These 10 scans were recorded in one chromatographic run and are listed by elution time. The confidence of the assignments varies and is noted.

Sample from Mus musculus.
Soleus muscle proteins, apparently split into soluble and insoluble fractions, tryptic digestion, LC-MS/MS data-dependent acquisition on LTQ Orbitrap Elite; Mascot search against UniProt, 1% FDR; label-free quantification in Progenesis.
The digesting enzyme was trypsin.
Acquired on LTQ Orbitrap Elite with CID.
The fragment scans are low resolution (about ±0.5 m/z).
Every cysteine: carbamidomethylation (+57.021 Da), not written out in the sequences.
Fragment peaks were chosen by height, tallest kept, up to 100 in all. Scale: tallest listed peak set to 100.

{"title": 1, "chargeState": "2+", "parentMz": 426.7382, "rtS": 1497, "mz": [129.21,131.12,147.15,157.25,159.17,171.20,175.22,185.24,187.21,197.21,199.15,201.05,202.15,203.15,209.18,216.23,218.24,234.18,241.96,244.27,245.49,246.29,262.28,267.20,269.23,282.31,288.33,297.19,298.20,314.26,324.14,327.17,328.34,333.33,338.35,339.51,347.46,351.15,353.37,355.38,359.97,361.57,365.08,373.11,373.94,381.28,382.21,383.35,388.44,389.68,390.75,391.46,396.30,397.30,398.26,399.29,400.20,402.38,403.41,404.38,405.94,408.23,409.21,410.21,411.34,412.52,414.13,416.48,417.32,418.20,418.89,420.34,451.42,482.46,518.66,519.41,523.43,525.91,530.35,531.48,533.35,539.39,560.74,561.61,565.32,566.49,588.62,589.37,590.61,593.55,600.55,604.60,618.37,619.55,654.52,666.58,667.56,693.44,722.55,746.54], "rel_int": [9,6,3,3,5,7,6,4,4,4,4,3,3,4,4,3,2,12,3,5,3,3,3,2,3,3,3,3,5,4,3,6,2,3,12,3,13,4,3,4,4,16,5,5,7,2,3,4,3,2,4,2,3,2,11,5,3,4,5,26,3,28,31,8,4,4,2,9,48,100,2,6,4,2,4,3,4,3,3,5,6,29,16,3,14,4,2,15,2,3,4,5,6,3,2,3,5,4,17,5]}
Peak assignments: no ion series assigned
Top hit: unidentified

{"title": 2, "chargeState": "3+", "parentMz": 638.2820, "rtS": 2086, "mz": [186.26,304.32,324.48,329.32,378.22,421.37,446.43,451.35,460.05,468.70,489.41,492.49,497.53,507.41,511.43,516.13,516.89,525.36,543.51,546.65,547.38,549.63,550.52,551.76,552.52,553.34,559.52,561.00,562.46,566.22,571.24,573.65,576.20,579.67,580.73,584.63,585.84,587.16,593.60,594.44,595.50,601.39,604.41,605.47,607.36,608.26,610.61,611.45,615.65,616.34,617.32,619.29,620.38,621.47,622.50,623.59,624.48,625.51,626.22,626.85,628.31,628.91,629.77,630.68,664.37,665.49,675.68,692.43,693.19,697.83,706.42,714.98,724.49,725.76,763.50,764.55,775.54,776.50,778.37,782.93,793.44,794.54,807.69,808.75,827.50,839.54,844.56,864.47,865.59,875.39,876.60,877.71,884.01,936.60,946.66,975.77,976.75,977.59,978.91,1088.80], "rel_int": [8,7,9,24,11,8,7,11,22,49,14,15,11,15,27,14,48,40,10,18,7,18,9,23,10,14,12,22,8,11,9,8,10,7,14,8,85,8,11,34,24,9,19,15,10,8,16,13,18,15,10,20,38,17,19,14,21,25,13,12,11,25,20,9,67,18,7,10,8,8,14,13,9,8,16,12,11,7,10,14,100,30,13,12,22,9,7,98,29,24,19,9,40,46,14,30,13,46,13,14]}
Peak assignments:
b8^2: 468.70
y8^2: 489.41
b9^2: 525.36
b10^2: 561.00
y10^2: 604.41
b11^2: 625.51
y5: 664.37
y5+i: 665.49
b6: 706.42
y6: 793.44
y6+i: 794.54
b14^2: 827.50
y7: 864.47
y7+i: 865.59
b15^2: 884.01
b8: 936.60
y8: 977.59
Top hit: CSKESNTELAEDCEIK
Reliability: secure, 99%

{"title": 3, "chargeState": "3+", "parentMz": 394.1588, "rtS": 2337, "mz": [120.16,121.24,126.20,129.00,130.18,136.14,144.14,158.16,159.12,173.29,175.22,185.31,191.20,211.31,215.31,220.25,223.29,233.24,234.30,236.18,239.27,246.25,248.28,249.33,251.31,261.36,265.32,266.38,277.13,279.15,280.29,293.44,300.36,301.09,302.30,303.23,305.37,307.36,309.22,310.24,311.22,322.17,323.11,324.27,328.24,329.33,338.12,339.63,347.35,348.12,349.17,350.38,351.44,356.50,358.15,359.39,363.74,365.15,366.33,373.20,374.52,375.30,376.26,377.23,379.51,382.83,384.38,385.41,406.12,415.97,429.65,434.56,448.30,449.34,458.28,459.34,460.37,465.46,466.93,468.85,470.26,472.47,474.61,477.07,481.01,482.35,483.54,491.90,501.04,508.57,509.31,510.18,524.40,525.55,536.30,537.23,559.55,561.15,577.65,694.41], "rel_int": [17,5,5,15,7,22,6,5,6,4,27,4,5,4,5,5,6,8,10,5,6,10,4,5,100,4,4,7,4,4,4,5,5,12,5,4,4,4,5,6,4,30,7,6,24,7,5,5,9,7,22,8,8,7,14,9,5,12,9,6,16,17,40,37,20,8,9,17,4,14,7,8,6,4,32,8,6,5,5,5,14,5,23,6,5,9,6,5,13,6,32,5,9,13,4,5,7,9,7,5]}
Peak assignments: no ion series assigned
Top hit: unassigned

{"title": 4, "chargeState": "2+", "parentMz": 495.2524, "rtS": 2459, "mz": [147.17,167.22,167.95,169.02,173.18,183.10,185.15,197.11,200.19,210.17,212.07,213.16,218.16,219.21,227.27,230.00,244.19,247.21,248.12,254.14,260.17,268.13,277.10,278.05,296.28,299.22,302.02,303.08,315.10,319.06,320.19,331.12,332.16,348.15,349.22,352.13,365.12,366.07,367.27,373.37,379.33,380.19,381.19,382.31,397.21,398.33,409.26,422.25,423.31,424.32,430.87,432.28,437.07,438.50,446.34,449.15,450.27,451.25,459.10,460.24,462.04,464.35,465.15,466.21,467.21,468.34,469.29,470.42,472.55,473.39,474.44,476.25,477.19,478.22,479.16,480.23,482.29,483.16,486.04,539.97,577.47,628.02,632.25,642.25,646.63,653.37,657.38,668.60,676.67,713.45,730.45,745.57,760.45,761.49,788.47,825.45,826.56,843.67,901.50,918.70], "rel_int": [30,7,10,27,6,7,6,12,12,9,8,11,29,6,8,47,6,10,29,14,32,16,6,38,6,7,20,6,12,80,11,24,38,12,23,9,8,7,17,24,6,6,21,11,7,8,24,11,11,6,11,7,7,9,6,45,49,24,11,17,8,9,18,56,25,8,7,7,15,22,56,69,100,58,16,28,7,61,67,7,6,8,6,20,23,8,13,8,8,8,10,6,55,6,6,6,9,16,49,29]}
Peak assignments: no ion series assigned
Top hit: none found

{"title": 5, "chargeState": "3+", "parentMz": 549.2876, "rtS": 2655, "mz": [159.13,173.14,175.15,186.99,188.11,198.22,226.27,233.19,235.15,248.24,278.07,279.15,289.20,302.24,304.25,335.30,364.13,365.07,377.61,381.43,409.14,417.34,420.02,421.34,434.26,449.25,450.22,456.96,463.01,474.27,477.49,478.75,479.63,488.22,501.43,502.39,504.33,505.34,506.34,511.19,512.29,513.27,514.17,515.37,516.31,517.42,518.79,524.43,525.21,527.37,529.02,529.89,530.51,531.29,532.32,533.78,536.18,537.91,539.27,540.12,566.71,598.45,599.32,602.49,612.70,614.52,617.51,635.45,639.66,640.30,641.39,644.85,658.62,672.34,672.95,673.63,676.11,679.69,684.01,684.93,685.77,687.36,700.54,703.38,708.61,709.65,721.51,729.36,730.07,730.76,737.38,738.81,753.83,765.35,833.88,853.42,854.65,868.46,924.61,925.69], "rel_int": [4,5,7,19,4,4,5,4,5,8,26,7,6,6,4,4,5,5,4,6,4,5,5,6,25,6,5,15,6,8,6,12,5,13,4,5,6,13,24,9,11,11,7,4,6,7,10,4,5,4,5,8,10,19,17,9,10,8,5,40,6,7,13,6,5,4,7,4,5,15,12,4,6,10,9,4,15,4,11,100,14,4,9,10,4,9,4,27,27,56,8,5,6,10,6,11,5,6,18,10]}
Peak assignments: no ion series assigned
Top hit: not identified

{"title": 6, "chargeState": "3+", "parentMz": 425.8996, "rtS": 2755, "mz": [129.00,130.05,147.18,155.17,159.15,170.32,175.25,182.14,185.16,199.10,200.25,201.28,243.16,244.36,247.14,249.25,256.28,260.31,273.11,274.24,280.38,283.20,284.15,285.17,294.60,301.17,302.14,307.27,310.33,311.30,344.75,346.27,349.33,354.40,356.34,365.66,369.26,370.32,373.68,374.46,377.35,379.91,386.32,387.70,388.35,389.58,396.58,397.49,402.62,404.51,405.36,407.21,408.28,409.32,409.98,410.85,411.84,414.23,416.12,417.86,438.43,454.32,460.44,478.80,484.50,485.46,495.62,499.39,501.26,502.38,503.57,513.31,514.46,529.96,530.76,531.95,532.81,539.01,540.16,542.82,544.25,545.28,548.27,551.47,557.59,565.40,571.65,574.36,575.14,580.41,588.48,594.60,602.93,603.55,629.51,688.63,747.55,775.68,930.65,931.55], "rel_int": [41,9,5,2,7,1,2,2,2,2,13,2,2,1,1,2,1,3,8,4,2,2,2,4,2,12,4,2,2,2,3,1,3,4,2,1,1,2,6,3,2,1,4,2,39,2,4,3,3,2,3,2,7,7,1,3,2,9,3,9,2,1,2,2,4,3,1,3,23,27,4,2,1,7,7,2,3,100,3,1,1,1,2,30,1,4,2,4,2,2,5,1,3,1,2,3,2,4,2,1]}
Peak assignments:
y1: 147.18
imm. W: 159.15
b2: 200.25
y2: 260.31
y5^2: 344.75
b3: 386.32
y3: 388.35
b4: 501.26
y4: 502.38
y4+i: 503.57
y8^2: 539.01
b9^2: 565.40
b5: 588.48
y9^2: 602.93
y5: 688.63
Top hit: AKWDSWNKLK
Reliability: secure, 99%

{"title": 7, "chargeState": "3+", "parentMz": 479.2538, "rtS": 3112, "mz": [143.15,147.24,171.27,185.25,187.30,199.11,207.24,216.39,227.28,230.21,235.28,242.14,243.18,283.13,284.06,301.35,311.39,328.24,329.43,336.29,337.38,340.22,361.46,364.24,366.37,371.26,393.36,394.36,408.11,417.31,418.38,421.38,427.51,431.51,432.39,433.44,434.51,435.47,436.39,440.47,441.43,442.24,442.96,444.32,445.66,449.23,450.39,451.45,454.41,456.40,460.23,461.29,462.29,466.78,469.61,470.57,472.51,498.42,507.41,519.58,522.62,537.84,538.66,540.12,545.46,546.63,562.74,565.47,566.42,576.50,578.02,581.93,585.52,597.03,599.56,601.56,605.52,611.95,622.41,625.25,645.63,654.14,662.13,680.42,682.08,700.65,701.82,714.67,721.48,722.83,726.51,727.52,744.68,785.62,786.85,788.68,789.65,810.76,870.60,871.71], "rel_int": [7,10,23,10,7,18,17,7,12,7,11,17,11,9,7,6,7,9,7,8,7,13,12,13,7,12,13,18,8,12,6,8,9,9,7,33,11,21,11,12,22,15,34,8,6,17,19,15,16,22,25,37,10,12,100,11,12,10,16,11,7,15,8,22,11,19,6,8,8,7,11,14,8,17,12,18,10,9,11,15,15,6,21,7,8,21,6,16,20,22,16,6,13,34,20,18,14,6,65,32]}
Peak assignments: no ion series assigned
Top hit: no confident match

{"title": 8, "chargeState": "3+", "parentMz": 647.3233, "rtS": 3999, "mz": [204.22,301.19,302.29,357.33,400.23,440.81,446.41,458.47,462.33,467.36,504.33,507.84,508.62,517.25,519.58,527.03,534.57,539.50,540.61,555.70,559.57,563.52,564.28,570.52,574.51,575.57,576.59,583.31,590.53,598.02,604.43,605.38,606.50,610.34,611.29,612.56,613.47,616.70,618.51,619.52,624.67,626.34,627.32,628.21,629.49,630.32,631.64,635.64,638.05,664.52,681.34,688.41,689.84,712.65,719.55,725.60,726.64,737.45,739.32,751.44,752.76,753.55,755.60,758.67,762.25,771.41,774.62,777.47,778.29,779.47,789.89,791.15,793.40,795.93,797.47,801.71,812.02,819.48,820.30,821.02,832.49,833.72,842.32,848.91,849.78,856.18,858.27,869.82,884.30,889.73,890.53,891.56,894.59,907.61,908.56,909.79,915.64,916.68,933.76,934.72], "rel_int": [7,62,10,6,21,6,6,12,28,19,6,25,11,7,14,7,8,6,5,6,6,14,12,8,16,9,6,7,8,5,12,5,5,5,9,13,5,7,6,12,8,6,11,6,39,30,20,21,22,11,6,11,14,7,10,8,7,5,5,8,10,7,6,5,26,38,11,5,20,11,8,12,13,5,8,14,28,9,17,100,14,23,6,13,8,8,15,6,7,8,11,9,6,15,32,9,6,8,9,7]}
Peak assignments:
y4: 604.43
y4+i: 605.38
b13^2: 762.25
y13^2: 778.29
y6 or y14-NH3^2: 833.72
b8: 907.61
Top hit: QEQIPHSSVTTKWQDR
Reliability: outside chance, 35%
Close rivals: other [favoured, 65%]

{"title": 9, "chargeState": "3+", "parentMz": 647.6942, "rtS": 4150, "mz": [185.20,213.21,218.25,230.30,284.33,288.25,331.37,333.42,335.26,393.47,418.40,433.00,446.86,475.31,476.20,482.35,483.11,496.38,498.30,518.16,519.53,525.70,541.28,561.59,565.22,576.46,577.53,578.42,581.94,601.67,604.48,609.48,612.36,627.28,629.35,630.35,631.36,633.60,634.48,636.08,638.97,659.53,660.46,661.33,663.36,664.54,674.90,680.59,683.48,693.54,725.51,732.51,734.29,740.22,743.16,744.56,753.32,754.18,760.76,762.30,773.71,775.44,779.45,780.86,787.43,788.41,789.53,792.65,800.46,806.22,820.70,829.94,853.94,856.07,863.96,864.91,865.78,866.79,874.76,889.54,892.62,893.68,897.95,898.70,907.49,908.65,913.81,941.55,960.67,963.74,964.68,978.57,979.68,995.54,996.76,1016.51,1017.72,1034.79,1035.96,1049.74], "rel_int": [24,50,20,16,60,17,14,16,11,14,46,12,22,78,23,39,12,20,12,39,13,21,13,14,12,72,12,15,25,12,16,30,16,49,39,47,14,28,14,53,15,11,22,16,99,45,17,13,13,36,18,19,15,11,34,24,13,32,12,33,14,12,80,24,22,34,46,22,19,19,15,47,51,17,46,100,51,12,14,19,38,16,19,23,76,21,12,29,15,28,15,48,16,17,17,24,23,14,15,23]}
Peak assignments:
y9^2: 482.35
y10^2 or b9^2: 525.70
b11^2: 627.28
b6: 762.30
y8: 892.62
y8+i: 893.68
b16^2 or y16-H2O^2: 897.95
b8: 978.57
b8+i: 979.68
Top hit: KTYRVNESAGFLFAPIK
Reliability: probable, 85%
Close rivals: other [outside chance, 15%]

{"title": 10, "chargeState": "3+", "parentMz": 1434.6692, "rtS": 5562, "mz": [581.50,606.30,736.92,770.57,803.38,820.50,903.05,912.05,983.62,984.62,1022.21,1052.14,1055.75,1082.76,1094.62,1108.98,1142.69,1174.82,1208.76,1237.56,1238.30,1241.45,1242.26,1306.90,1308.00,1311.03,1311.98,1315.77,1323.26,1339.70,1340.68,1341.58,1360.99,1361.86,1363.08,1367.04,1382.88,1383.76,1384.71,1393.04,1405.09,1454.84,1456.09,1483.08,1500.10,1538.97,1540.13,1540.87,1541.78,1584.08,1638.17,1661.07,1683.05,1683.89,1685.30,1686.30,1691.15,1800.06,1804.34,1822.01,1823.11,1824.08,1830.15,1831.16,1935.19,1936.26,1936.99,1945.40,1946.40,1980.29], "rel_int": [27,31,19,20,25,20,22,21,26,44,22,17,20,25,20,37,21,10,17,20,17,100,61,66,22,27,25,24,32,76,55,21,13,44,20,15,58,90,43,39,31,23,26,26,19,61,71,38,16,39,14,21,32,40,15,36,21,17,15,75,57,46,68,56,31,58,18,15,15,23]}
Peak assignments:
y5: 581.50
y8: 983.62
b19^2: 1052.14
y9: 1082.76
b20^2: 1108.98
b10-NH3: 1174.82
b23^2: 1237.56
y22^2: 1241.45
b11: 1306.90
b11+i: 1308.00
b24^2: 1311.03
y11: 1339.70
y11+i: 1340.68
y25^2: 1382.88
y12: 1454.84
b13: 1538.97
b13+i: 1540.13
y13: 1584.08
y14: 1683.05
y14+i: 1683.89
b16: 1822.01
b16+i: 1823.11
y15: 1830.15
y15+i: 1831.16
b17: 1935.19
Top hit: KAHCLSEVEHDTMPADLPAIAADFVEDQEVCKNYAEAK
Reliability: probable, 90%